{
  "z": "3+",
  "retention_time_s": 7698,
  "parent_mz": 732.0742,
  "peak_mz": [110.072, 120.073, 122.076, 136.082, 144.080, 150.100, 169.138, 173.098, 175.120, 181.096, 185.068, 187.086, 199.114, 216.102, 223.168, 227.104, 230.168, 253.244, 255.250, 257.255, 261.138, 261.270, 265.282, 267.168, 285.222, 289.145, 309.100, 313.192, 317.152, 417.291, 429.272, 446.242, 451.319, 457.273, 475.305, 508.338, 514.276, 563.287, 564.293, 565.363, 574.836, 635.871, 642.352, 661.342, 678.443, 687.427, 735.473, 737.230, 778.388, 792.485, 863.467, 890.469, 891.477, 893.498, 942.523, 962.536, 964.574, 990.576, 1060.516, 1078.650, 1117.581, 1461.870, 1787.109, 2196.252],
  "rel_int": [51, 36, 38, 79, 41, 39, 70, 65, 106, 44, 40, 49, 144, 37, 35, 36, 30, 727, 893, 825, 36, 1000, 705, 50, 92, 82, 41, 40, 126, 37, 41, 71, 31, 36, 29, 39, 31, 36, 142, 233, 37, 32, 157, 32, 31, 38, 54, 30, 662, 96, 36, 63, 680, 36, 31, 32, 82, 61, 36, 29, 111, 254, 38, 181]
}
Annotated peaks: 451.319 -> y1 | 508.338 -> y2 | 565.363 -> y3 | 678.443 -> y4 | 735.473 -> y5 | 792.485 -> y6 | 964.574 -> y8 | 564.293 -> b3 | 778.388 -> b5 | 891.477 -> b6 | 1117.581 -> b8 | 893.498 -> y16-17^2
Peptide call: [+304.2071]-SGDVDLPEIATGGLGGK[+304.2071], 99%
Molecular formula: C83[13C]14H162N20[15N]4O32; Theoretical neutral mass: 2193.2138 Da; Error: -5.9 ppm; Share of listed intensity explained: 24%; Cleavages seen: 11 of 16; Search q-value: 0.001; Observed mass: 2193.201 Da; Termini: one end was not made by the enzyme

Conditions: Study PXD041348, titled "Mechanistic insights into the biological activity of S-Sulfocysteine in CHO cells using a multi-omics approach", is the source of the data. Species: Cricetulus griseus. Experimental condition: run type: fraction series; strain: CHO-K1 GS; material: cells; extract: tryptic peptides, high pH reversed-phase fraction; fraction: fraction 2. Protein cleavage by trypsin. Spectra from timsTOF Pro.